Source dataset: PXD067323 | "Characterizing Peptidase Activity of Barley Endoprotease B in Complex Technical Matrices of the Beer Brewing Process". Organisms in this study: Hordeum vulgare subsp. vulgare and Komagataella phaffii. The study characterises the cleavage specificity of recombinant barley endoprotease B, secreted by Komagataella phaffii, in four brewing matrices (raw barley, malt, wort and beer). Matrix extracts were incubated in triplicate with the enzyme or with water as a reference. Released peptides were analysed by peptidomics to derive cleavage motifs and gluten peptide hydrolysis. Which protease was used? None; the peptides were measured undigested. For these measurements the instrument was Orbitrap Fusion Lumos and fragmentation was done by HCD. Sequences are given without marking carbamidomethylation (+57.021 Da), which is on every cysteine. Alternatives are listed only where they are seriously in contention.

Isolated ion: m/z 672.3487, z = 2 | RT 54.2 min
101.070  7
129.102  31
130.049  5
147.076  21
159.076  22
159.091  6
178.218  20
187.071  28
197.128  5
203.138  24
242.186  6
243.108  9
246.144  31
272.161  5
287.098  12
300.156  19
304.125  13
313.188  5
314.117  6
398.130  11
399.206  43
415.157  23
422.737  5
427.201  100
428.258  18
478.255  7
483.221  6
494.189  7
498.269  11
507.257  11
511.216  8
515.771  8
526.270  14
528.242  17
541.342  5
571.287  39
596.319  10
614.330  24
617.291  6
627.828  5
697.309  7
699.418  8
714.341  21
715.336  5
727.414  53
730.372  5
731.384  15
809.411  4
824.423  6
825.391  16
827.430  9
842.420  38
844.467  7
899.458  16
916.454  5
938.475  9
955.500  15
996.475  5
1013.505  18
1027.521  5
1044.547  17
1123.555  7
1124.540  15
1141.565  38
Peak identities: y2 203.138; y6 617.291; y7 730.372; y8 916.454; y9 1044.547; b2 187.071; b3 300.156; b5 614.330; b6 727.414; b8 899.458; b9 1013.505; b9++ 507.257; b10 1141.565; b10++ 571.287; b11++ 627.828; y3-H2O 313.188; y9-NH3 1027.521; b5-H2O 596.319; b7-H2O 824.423; b9-NH3 996.475; b10-H2O 1123.555; b10-NH3 1124.540; a2 159.076; a3 272.161; a6 699.418; int. IK 242.186; int. NQ 243.108; int. DGN 287.098; int. DGNQ 415.157; immonium Q 101.070; immonium W 159.091
Interpretation: DAIKWLDGNQLA
Posterior probability: 90%
Formula: C60H94N16O19
Calculated mass: 1342.6881 Da
Order taken from the database: D1-A2, D7-G8